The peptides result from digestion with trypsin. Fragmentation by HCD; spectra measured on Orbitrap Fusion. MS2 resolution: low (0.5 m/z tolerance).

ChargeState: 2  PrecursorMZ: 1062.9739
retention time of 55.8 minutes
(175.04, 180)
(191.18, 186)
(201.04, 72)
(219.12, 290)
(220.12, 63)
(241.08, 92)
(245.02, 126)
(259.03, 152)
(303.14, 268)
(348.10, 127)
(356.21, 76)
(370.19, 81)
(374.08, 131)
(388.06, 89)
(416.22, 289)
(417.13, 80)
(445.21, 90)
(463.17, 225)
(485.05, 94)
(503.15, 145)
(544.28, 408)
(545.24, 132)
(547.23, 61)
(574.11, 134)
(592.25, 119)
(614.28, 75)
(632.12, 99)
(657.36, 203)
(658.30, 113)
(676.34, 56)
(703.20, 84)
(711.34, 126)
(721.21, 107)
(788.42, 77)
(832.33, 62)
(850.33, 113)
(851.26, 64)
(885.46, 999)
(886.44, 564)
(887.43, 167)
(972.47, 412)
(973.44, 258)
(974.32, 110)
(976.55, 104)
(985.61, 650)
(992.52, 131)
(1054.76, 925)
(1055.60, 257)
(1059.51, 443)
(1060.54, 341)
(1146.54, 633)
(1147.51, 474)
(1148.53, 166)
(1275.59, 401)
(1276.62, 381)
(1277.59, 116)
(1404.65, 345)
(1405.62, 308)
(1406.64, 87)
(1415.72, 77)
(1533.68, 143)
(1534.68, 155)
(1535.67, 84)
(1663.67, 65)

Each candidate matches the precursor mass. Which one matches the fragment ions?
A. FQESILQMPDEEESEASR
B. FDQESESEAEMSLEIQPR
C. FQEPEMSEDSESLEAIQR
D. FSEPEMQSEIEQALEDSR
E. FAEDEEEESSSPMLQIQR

Option E, FAEDEEEESSSPMLQIQR. Matched b and y fragment ions: 3 for A, 2 for B, 6 for C, 7 for D and 22 for E.

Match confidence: 0.99
Annotated peaks:
175.04 y1
303.14 y2
416.22 y3
544.28 y4
657.36 y5
788.42 y6
885.46 y7
972.47 y8
1059.51 y9
1146.54 y10
1275.59 y11
1404.65 y12
1533.68 y13
219.12 b2
348.10 b3
463.17 b4
592.25 b5
721.21 b6
850.33 b7
201.04 b2-H2O
445.21 b4-H2O
574.11 b5-H2O
703.20 b6-H2O
832.33 b7-H2O
191.18 a2
1054.76 parent-NH3²⁺
417.13 y3 isotope
545.24 y4 isotope
658.30 y5 isotope
851.26 b7 isotope
886.44 y7 isotope
973.44 y8 isotope
1060.54 y9 isotope
1147.51 y10 isotope
1276.62 y11 isotope
1405.62 y12 isotope
1534.68 y13 isotope